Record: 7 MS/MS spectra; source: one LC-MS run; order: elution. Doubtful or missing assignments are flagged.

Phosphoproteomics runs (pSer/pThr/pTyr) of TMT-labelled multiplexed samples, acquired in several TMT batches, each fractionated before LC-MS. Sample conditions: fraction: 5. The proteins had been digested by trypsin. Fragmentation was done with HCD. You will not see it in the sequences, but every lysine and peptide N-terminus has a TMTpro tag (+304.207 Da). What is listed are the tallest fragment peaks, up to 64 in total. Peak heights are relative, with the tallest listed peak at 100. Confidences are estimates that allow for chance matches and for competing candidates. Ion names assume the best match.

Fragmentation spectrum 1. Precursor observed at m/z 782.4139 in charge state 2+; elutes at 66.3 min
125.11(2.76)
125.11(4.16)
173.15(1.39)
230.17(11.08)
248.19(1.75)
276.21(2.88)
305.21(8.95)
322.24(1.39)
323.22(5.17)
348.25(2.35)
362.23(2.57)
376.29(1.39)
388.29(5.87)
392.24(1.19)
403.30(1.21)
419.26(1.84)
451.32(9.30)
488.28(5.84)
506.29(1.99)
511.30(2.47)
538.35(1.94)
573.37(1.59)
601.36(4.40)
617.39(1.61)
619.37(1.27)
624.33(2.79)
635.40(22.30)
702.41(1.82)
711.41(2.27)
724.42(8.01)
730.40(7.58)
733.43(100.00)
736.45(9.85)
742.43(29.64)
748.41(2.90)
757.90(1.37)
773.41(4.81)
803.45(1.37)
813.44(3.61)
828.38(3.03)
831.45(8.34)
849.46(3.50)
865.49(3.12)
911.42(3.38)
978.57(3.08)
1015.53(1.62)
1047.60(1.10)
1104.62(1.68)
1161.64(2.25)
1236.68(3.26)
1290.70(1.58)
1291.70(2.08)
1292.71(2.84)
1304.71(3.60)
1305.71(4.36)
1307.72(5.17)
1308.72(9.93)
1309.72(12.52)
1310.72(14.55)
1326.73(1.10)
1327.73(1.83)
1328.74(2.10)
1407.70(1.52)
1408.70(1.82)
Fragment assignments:
y(1) 451.32
y(2) 538.35
y(3) 635.40
y(4) 736.45
y(5) 865.49
y(6) 978.57
b(1) 362.23
b(2) 419.26
b(5) 828.38
y(3)-H2O 617.39
y(7)-H3PO4 1047.60
y(8)-H3PO4 1104.62
b(3)-H3PO4 488.28
b(4)-H3PO4 601.36
b(5)-H3PO4 730.40
b(6)-H3PO4 831.45
b(6)-H2O 911.42
b(8)-H3PO4 1015.53
precursor-H3PO4 2+ 733.43
precursor-H2O 2+ 773.41
whole tag 305.21
Potential peptides:
- GGS(ph)LETPSK (98%)
Chemical formula: C52[13C]14H113N12[15N]4O24P; Error: -4.5 ppm; Intensity explained: 54%; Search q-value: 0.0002

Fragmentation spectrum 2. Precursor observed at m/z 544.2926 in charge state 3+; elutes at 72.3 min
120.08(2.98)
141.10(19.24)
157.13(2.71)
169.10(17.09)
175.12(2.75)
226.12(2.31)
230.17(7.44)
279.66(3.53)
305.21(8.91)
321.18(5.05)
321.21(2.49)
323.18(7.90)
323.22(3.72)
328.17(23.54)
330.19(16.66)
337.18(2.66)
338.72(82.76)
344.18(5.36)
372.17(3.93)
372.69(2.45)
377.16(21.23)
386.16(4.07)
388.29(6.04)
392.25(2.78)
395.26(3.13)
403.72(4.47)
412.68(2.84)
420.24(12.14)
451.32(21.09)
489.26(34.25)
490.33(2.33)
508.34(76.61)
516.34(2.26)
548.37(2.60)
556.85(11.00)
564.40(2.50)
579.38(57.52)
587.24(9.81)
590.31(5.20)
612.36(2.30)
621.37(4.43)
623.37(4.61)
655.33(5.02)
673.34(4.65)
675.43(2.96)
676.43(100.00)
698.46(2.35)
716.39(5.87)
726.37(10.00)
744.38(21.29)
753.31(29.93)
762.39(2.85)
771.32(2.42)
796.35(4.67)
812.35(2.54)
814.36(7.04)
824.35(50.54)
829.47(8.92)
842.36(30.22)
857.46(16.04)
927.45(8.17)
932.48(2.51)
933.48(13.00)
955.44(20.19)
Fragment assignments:
y(1) 451.32
y(2) 508.34
y(3) 579.38
y(4) 676.43
y(4) 2+ 338.72
y(5) 2+ 395.26
b(1) 420.24
b(2) 587.24
b(4) 771.32
b(5) 842.36
b(6) 955.44
y(2)-H2O 490.33
b(2)-H3PO4 489.26
b(4)-H3PO4 673.34
b(4)-H2O 753.31
b(5)-H3PO4 744.38
b(5)-H2O 824.35
b(6)-H3PO4 857.46
a(1) 392.25
a(5) 814.36
a(6) 927.45
internal PA-CO 141.10
internal PA 169.10
internal PAG 226.12
whole tag 305.21
Potential peptides:
- DS(ph)PSAIPAGK (99%)
Chemical formula: C56[13C]14H118N13[15N]4O24P; Error: -4.0 ppm; Intensity explained: 74%; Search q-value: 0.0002

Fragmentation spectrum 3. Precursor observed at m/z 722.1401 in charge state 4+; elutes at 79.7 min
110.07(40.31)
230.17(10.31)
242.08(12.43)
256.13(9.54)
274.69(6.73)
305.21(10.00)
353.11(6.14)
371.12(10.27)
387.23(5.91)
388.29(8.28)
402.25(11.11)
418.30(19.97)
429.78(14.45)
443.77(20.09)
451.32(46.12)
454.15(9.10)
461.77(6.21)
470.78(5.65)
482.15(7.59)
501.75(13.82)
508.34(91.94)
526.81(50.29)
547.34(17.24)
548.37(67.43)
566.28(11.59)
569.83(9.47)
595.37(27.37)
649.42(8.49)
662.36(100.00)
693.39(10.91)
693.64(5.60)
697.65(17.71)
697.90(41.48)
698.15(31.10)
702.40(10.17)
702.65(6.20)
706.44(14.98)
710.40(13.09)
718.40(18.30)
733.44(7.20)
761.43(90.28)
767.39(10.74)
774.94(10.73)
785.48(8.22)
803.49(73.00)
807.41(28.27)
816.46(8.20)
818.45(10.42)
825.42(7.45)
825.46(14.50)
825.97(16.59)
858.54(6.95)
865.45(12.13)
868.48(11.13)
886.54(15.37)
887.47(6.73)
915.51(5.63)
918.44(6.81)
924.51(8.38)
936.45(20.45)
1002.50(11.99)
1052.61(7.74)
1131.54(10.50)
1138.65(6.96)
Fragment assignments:
y(1) 451.32
y(2) 548.37
y(2) 2+ 274.69
y(3) 649.42
y(4) 706.44
y(5) 803.49
y(5) 2+ 402.25
y(6) 2+ 470.78
y(8) 1138.65
y(8) 2+ 569.83
y(14) 2+ 868.48
b(4) 2+ 387.23
b(5) 886.54
b(5) 2+ 443.77
b(11) 2+ 767.39
y(5)-H2O 785.48
y(6)-H2O 2+ 461.77
b(7)-H3PO4 1052.61
b(7)-H3PO4 2+ 526.81
b(11)-H3PO4 2+ 718.40
b(12)-H3PO4 2+ 774.94
b(13)-H3PO4 2+ 825.46
b(13)-H2O 2+ 865.45
b(15)-H3PO4 2+ 924.51
a(5) 858.54
precursor-H3PO4 4+ 697.65
internal PSA 256.13
immonium H 110.07
whole tag 305.21
precursor-H3PO4 4+ M+1 697.90
precursor-H3PO4 4+ M+2 698.15
b(13)-H3PO4 2+ M+1 825.97
Potential peptides:
- RPSQLPS(ph)PSAQLTPTHPGTPK (90%)
Chemical formula: C112[13C]14H208N31[15N]4O39P; Error: -5.0 ppm; Intensity explained: 50%

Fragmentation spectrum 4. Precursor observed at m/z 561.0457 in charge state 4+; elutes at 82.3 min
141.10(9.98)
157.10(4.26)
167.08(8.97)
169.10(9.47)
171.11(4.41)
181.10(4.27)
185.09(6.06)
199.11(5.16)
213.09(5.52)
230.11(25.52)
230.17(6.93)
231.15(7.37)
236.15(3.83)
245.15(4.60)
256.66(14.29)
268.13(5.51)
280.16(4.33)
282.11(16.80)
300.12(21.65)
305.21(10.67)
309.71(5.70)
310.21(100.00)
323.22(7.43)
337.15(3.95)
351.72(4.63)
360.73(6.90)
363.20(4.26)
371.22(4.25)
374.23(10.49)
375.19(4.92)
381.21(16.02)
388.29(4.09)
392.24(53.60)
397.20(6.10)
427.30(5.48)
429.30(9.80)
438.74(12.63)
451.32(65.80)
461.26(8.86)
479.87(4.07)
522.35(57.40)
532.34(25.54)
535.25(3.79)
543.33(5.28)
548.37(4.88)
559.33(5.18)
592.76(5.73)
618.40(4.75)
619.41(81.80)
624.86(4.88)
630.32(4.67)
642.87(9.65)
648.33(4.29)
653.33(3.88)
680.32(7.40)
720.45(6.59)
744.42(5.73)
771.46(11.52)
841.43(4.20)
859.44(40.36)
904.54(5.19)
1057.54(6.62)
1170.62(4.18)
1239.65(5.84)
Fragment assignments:
y(1) 451.32
y(2) 522.35
y(3) 619.41
y(3) 2+ 310.21
y(4) 720.45
y(4) 2+ 360.73
y(6) 904.54
b(1) 392.24
b(5) 744.42
b(6) 859.44
y(4)-H2O 2+ 351.72
y(10)-H3PO4 2+ 642.87
b(10)-H3PO4 1239.65
a(3) 532.34
internal PA-CO 141.10
internal PS-CO 157.10
internal PS-H2O 167.08
internal PA 169.10
internal TP-CO 171.11
internal TP-H2O 181.10
internal PS 185.09
internal TP 199.11
internal N(deam)P 213.09
internal PSN(deam)-H2O 282.11
internal PSN(deam) 300.12
whole tag 305.21
Potential peptides:
- SPAPSN(deam)PT(ph)LSPSTPAK (85%)
Chemical formula: C83[13C]14H160N19[15N]4O34P; Error: -2.2 ppm; Intensity explained: 69%

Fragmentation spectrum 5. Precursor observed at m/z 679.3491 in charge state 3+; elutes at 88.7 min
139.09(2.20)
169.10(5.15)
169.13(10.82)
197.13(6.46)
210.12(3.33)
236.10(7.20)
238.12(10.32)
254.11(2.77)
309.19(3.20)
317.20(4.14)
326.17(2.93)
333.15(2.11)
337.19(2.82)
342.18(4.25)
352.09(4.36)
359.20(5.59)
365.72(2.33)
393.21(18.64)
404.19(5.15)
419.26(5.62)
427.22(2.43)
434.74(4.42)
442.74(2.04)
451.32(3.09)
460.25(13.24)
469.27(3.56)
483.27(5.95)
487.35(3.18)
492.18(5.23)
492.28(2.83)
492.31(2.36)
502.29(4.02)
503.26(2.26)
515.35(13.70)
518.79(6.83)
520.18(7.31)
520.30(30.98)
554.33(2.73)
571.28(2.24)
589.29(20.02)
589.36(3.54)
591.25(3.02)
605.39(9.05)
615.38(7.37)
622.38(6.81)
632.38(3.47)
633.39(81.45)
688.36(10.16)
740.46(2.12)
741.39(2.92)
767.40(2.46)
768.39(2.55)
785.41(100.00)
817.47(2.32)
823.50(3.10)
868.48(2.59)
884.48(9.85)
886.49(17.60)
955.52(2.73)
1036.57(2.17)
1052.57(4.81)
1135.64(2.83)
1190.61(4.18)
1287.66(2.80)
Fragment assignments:
y(3) 359.20
y(4) 460.25
y(5) 589.29
y(6) 688.36
y(7) 785.41
y(7) 2+ 393.21
y(8) 884.48
y(8) 2+ 442.74
y(9) 955.52
y(10) 1052.57
b(1) 419.26
b(2) 520.30
b(3) 633.39
b(5) 817.47
y(3)-NH3 342.18
y(5)-H2O 571.28
y(7)-H2O 767.40
y(7)-NH3 768.39
b(2)-H2O 502.29
b(3)-H2O 615.38
b(6)-H3PO4 886.49
a(2) 492.31
a(3) 605.39
internal PA 169.10
internal VP-CO 169.13
internal VP 197.13
internal PVE 326.17
internal PSS(ph) 352.09
internal PVET 427.22
internal PSS(ph)PA 520.18
Potential peptides:
- NTLPSS(ph)PAVPVETPSR (98%)
Chemical formula: C79[13C]7H144N21[15N]2O31P; Error: -2.8 ppm; Intensity explained: 74%; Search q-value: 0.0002

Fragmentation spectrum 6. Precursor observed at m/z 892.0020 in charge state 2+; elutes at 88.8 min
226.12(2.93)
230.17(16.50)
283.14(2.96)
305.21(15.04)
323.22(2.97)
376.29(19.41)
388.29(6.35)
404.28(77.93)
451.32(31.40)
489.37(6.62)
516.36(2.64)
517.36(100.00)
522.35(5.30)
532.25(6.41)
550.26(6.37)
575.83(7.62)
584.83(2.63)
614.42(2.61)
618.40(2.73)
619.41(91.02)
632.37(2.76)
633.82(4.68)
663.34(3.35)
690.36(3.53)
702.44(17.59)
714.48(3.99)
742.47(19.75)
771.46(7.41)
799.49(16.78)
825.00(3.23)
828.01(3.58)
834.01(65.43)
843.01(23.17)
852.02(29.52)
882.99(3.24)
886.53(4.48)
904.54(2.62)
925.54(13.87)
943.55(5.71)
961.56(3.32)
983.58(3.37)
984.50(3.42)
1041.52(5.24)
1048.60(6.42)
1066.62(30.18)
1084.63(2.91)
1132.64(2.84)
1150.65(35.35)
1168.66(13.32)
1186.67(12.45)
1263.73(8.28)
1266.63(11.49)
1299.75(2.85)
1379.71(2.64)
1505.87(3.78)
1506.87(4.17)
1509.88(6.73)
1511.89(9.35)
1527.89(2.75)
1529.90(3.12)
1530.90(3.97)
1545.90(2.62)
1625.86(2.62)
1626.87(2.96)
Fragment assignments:
y(1) 451.32
y(2) 522.35
y(3) 619.41
y(6) 984.50
y(7) 1041.52
y(9) 1266.63
y(9) 2+ 633.82
y(10) 1379.71
y(10) 2+ 690.36
b(1) 404.28
b(2) 517.36
b(3) 614.42
b(4) 742.47
b(5) 799.49
b(7) 983.58
y(4)-H3PO4 702.44
y(6)-H3PO4 886.53
y(7)-H3PO4 943.55
y(9)-H3PO4 1168.66
y(9)-H3PO4 2+ 584.83
b(8)-H3PO4 1066.62
a(1) 376.29
a(2) 489.37
a(4) 714.48
precursor-H3PO4 2+ 843.01
precursor-H2O 2+ 882.99
internal PQ 226.12
internal PQG 283.14
whole tag 305.21
Potential peptides:
- VLPQGPST(ph)PAK (99%)
Chemical formula: C65[13C]14H134N15[15N]4O24P; Error: -2.4 ppm; Intensity explained: 64%

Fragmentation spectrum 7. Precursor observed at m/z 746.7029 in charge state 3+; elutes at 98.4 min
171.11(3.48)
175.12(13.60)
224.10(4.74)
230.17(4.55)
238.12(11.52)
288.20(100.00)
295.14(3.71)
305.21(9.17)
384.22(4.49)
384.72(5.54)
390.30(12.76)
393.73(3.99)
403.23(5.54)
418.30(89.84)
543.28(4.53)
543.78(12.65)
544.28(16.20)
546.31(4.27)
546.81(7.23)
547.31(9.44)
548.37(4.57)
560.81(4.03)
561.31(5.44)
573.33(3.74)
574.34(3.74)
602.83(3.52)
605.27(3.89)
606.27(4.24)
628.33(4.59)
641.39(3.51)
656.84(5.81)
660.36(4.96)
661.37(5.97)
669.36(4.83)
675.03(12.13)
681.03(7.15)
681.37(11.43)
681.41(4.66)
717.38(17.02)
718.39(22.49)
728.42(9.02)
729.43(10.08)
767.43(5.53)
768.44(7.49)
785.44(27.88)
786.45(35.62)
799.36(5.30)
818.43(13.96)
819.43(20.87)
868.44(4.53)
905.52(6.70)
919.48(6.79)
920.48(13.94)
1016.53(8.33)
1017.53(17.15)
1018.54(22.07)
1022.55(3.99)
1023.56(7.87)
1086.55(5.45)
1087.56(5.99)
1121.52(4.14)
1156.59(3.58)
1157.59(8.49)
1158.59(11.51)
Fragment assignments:
y(1) 175.12
y(2) 288.20
y(3) 403.23
y(5) 573.33
y(6) 729.43
y(7) 786.45
y(7) 2+ 393.73
y(10) 2+ 546.31
y(7)-H2O 768.44
y(7)-H2O 2+ 384.72
y(8)-H2O 905.52
whole tag 305.21
Potential peptides:
- PAAT(ph)AALS(ph)PAHGRAVDIR (35%)